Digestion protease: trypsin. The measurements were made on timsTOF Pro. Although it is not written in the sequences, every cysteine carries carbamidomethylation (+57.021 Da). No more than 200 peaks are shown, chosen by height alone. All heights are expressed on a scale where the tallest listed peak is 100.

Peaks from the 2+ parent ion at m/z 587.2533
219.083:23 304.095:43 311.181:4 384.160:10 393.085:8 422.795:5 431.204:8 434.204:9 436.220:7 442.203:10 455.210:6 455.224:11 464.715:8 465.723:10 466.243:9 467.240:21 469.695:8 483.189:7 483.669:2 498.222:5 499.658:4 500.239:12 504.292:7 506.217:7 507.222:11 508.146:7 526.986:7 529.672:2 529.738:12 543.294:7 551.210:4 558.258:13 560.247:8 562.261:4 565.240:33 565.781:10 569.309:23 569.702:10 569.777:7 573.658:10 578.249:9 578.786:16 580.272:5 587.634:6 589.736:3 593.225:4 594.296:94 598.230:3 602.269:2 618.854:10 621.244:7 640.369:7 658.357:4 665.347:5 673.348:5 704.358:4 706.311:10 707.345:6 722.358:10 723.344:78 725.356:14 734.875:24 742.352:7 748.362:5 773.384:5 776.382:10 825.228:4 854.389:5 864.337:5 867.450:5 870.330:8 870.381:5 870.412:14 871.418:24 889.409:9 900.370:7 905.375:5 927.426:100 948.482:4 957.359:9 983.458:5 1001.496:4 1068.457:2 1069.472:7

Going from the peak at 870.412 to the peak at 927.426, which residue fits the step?
Difference 57.014, in line with glycine (G) (residue mass 57.021).

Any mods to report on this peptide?
None to report.

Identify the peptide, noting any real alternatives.
DMGFEQQYR
Probability: 0.99

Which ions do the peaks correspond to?
219.083 is a2; 304.095 is b3; 455.210 is y7-H2O²⁺; 466.243 is y3; 529.738 is y8²⁺; 578.249 is prec-H2O²⁺; 594.296 is y4; 706.311 is y5-NH3; 723.344 is y5; 870.412 is y6; 927.426 is y7

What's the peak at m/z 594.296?
The ion at m/z 594.296 is y4, corresponding to the last 4 residues (QQYR), charge 1+.

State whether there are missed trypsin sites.
No missed cleavages.

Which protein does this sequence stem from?
TonB-dependent receptor (CCNA_01051, A0A0H3C6D0), residues 376 to 384.